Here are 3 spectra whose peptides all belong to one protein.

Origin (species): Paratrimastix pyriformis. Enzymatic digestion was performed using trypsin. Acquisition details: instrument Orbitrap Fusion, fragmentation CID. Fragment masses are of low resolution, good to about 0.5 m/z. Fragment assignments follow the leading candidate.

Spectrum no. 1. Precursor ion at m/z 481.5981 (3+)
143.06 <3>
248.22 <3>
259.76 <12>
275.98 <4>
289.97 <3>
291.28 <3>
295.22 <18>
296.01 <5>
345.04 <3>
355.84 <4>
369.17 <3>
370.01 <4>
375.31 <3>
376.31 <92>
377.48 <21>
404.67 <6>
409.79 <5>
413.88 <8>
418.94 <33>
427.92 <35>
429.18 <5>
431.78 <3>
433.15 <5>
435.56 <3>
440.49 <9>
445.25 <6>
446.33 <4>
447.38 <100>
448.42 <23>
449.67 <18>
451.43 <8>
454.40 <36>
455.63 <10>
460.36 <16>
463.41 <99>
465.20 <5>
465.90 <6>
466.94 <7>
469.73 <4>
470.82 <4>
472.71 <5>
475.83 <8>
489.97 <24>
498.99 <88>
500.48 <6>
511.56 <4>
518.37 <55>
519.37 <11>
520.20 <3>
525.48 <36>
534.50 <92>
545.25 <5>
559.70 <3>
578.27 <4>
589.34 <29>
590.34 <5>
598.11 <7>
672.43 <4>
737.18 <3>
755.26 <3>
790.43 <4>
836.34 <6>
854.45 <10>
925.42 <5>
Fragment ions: 259.76: y3 2+ | 295.22: y4 2+ | 376.31: y1 | 377.48: y1 M+1 | 418.94: b9-H2O 2+ | 427.92: b9 2+ | 447.38: y2 | 448.42: y2 M+1 | 454.40: b10-H2O 2+ | 463.41: b10 2+ | 489.97: b11-H2O 2+ | 498.99: b11 2+ | 518.37: y3 | 519.37: y3 M+1 | 525.48: b12-H2O 2+ | 534.50: b12 2+ | 589.34: y4 | 590.34: y4 M+1 | 755.26: b8 | 854.45: b9 | 925.42: b10
Likeliest peptide: ASHAAETSVAAAK[+229.1629] (prob. 99%)

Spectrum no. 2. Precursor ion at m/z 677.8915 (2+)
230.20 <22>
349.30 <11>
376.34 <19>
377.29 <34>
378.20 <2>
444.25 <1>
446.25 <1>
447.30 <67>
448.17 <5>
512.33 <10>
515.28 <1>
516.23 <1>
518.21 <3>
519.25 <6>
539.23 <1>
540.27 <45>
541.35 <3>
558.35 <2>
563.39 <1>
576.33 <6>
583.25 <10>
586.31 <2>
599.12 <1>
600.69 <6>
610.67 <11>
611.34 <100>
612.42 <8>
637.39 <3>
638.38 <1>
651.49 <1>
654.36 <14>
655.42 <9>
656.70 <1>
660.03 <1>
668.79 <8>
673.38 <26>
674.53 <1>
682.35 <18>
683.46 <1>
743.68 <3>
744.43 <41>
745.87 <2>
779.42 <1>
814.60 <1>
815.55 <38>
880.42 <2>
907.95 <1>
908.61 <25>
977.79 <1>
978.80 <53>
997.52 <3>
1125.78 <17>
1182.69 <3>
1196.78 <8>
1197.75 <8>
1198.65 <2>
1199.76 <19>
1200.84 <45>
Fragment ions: 349.30: a1 | 376.34: y1 | 377.29: b1 | 378.20: b1 M+1 | 447.30: y2 | 448.17: y2 M+1 | 512.33: a2 | 540.27: b2 | 541.35: b2 M+1 | 558.35: y3-H2O | 576.33: y3 | 583.25: a3 | 611.34: b3 | 612.42: b3 M+1 | 654.36: a4 | 668.79: precursor-H2O 2+ | 673.38: y4 | 674.53: y4 M+1 | 682.35: b4 | 683.46: b4 M+1 | 744.43: y5 | 779.42: b5 | 815.55: y6 | 880.42: a6 | 908.61: b6
Likeliest peptide: [+229.1629]-FYAAPEAK[+229.1629] (prob. 99%)

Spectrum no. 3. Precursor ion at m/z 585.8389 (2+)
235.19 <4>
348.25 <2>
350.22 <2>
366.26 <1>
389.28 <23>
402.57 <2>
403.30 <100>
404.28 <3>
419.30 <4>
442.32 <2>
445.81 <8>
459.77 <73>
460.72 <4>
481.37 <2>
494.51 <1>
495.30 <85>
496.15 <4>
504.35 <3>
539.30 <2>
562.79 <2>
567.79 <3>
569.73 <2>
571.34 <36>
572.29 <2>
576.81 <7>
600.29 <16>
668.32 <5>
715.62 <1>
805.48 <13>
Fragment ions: 235.19: y2-H2O | 348.25: y3-H2O | 366.26: y3 | 403.30: b5 2+ | 442.32: b2 | 459.77: b6 2+ | 495.30: b7 2+ | 571.34: b3 | 572.29: b3 M+1 | 576.81: precursor-H2O 2+ | 600.29: y5 | 668.32: b4 | 805.48: b5
Likeliest peptide: [+229.1629]-LVEPHIAY (prob. 99%)

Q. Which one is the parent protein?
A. Multisubstrate pseudouridine synthase 7 (PAPYR_1242, A0ABQ8USG0).

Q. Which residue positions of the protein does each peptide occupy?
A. ASHAAETSVAAAK (697-709), FYAAPEAK (718-725), LVEPHIAY (772-779).

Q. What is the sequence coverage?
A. Out of 885 residues, 29; that is 3%.